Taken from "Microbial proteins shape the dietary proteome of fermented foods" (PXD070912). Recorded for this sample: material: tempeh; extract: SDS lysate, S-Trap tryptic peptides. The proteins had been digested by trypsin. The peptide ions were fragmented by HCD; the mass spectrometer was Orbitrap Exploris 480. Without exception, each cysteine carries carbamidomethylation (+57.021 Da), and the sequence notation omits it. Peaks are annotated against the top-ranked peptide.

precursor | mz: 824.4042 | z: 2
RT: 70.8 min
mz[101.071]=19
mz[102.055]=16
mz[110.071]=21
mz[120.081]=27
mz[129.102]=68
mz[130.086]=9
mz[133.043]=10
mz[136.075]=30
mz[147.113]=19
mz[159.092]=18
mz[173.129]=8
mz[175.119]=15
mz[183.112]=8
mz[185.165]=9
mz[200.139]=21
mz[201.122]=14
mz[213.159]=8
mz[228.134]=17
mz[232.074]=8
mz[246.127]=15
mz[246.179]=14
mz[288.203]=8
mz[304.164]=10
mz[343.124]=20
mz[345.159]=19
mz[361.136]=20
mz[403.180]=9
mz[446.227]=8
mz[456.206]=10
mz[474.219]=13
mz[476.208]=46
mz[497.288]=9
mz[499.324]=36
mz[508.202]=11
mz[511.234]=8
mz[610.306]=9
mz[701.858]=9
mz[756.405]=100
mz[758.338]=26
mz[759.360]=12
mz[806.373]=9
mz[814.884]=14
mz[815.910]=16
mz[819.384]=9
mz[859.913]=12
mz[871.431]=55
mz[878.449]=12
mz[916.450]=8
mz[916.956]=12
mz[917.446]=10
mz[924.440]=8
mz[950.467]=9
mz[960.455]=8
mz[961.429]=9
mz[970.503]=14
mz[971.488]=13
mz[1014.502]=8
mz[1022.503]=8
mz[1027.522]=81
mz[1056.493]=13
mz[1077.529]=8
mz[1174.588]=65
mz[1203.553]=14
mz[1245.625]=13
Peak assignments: y1 (147.11), y2 (246.18), y5 (499.32), y7 (756.41), y8 (871.43), y9 (970.50), y10 (1027.52), y11 (1174.59), y12 (1245.63), b2 (201.12), b4 (403.18), b5 (474.22), y1-H2O (129.10), y1-NH3 (130.09), b2-H2O (183.11), b5-H2O (456.21), b8-H2O (759.36), a2 (173.13), int(FGV) (304.16), int(SDSA) (361.14), int(PCPGV) (511.23), Imm-F (120.08), Imm-C(cam) (133.04)
Interpretation: ISDSAFGVDPCPGVVK, 0.99
Molecular formula: C72H114N18O24S | Calculated mass: 1646.7974 Da | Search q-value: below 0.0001 | Neutral mass: 1646.794 Da